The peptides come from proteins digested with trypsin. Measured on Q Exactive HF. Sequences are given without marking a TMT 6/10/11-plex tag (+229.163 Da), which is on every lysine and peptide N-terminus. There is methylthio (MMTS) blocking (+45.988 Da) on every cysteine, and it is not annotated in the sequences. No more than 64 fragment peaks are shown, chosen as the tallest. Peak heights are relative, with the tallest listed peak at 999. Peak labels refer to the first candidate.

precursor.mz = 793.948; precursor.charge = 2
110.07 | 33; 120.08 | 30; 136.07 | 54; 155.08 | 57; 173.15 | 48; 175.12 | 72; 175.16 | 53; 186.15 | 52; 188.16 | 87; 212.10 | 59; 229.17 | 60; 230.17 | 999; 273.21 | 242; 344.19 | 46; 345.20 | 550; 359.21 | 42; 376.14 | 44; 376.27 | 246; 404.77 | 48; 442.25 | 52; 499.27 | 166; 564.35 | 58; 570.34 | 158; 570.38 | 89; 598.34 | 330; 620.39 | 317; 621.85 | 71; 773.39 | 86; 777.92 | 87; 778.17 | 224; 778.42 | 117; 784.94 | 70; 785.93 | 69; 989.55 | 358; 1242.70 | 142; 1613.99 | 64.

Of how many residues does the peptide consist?
11 residues long.

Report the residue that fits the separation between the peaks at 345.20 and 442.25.
Gap 97.05: proline (P), residue mass 97.05.

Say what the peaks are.
- y_1 +K, 376.27
- y_3 +PF, 620.39
- y_7, 989.55
- y_10 +PGV, 1242.70
- y_10²⁺, 621.85
- b_1 +D, 345.20
- b_2 +P, 442.25
- b_3 +G, 499.27
- b_4 +V, 598.34
- a_4, 570.34
- parent-H2O²⁺, 784.94
- int PG, 155.08
- int PN, 212.10
- immonium F, 120.08
- cleaved tag, 230.17

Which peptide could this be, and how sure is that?
DPGVPNSAPFK
P(correct): 0.99
Competing matches: none in contention

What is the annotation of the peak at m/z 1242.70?
Assignment for m/z 1242.70: y_10, i.e. the last 10 residues (PGVPNSAPFK), charge 1+.

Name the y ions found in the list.
y1, y3, y7 and y10.